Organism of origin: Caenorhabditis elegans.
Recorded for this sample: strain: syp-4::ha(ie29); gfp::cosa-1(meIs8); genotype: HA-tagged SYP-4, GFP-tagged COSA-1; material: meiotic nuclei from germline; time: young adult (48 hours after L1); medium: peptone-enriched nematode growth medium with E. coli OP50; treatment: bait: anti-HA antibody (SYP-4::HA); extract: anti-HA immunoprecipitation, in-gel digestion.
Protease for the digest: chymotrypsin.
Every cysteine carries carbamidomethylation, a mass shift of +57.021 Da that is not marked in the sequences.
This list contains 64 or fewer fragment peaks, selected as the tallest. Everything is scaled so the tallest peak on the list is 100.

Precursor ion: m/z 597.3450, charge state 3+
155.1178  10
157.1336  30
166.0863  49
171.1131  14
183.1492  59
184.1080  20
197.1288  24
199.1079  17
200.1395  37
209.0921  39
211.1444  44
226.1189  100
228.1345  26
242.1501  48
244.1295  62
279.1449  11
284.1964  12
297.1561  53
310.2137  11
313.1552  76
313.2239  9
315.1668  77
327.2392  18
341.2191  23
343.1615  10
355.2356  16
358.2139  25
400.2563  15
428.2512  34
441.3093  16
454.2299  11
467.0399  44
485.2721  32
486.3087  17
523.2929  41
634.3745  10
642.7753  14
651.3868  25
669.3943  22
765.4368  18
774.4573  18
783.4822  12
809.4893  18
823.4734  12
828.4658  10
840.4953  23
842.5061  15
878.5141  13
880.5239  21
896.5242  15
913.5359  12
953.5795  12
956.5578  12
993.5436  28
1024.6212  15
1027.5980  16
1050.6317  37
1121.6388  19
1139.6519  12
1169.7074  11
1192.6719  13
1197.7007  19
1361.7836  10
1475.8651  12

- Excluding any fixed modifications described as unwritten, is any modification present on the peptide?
  No, none.

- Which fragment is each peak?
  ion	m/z
y1+	166.09
y2+	313.16
y4+	523.29
y5+	651.39
y6+	765.44
y7+	878.51
y8+	993.54
y9+	1121.64
y10+	1192.67
y13+	1475.87
b2+	244.13
b3+	315.17
b4+	428.25
b5+	485.27
b7+	669.39
b11+	1139.65
b12++	634.37
b2-H2O+	226.12
b3-H2O+	297.16
a4+	400.26
IG internal	171.11
PI-CO internal	183.15
KA internal	200.14
PI internal	211.14
LN internal	228.13
AIG internal	242.15
IGI internal	284.20
KAI internal	313.22
DLN internal	343.16
AIGI internal	355.24
PIF internal	358.21
KPIF internal	486.31

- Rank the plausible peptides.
  DKAIGIAKDLNKPIFF
Estimated confidence: 99%

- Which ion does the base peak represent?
  The annotation at m/z 226.1189 is b2-H2O+, which stands for the first 2 residues (DK), charge 1+ after loss of water.

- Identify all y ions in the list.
  y1, y2, y4, y5, y6, y7, y8, y9, y10 and y13.

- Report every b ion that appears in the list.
  b2, b3, b4, b5, b7, b11 and b12.

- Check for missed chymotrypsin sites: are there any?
  2, after L10 and F15.